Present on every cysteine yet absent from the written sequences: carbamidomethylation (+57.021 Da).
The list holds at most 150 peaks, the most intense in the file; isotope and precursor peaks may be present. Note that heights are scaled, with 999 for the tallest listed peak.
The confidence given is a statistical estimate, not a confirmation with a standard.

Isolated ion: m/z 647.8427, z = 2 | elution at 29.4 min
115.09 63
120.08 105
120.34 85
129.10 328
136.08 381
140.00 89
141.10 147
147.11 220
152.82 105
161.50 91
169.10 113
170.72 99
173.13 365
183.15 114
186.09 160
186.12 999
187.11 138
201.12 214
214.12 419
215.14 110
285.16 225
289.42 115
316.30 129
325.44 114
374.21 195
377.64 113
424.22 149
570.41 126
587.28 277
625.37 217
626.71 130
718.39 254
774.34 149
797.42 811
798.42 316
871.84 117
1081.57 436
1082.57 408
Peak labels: y1 = 147.11, y3 = 424.22, y4 = 587.28, y6 = 797.42, y9 = 1081.57, b2 = 214.12, y1-H2O = 129.10, a2 = 186.12, internal GQ = 186.09, internal VGQ = 285.16, internal PIY = 374.21, immonium Y = 136.08, y6 M+1 = 798.42, y9 M+1 = 1082.57
Leading candidate: NVGQVPIYYNK
Est. probability: 99%
Intensity explained: 62%
Backbone bonds with an ion: 5 of 10
Species: Flavobacterium johnsoniae
Neutral mass: 1293.671 Da
Residues the ladder does not order: N1-V2, G3-V5, P6-I7, Y9-N10

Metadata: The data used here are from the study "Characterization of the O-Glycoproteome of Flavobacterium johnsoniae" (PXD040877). The sample material stems from Flavobacterium johnsoniae UW101. Recorded for this sample: strain: UW101; extract: SDS-PAGE gel bands, trypsin digest. For digestion, trypsin was used. Mass spectrometer: Orbitrap Fusion Lumos.